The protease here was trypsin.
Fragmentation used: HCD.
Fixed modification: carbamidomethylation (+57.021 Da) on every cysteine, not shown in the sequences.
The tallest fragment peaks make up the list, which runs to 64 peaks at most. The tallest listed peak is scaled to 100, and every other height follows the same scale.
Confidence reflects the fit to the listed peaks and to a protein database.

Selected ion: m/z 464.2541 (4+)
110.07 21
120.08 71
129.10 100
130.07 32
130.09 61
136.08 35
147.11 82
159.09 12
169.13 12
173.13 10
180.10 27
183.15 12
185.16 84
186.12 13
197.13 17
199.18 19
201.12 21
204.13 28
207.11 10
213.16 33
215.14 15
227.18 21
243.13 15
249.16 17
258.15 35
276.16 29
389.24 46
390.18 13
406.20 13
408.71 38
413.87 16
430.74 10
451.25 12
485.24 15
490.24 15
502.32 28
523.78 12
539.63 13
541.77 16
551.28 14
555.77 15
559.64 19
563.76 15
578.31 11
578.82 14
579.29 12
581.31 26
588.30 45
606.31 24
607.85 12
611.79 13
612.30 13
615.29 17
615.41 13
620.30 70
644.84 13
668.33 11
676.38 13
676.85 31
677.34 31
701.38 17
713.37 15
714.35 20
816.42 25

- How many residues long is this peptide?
  A total of 14 residues.

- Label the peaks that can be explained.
  - y1, 147.11
- y2, 276.16
- y3, 389.24
- y4, 502.32
- y5, 615.41
- y9²⁺, 607.85
- y10²⁺, 676.38
- b8²⁺, 555.77
- b9²⁺, 620.30
- b9³⁺, 413.87
- b10²⁺, 676.85
- y1-H2O, 129.10
- y1-NH3, 130.09
- y2-H2O, 258.15
- b2-CH4SO, 197.13
- b4-H2O, 485.24
- b9-NH3²⁺, 611.79
- b10-NH3²⁺, 668.33
- imm. H, 110.07
- imm. W, 159.09

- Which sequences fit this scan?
  1. LM[Oxidation]ELHRQWELLLEK	98%